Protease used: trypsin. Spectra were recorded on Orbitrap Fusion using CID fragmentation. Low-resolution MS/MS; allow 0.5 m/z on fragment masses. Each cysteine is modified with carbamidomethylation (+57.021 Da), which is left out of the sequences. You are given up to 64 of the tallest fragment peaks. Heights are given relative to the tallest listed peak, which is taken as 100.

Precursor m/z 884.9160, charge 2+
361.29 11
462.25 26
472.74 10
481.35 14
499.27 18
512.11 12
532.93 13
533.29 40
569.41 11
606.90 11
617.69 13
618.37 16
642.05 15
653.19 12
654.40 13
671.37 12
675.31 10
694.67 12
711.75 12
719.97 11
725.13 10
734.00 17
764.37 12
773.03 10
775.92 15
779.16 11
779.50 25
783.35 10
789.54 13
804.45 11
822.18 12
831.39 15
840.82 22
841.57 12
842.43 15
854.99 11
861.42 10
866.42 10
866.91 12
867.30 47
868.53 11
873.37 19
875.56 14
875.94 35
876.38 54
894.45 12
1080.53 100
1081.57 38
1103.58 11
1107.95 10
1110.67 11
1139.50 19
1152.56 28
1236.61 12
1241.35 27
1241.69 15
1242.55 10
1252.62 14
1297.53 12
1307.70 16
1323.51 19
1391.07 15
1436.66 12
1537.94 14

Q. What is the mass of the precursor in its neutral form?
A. 1767.817 Da, found by subtracting 1.00728 from the m/z and multiplying the difference by 2.

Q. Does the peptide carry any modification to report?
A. No, nothing to report.

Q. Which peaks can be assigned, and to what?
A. 361.29 = y(3), 462.25 = y(4), 499.27 = b(6)-H2O, 533.29 = y(5), 618.37 = b(7), 671.37 = b(8)-H2O, 779.50 = y(7), 875.94 = precursor-H2O++, 894.45 = y(8), 1080.53 = y(10), 1081.57 = y(10) isotope, 1236.61 = b(13), 1252.62 = y(12), 1307.70 = b(14), 1323.51 = y(13)

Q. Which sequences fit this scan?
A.
- TVSGTATAGEDFVATEGR, 99%

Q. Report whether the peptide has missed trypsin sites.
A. Count: 0.

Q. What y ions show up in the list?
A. y3, y4, y5, y7, y8, y10, y12 and y13.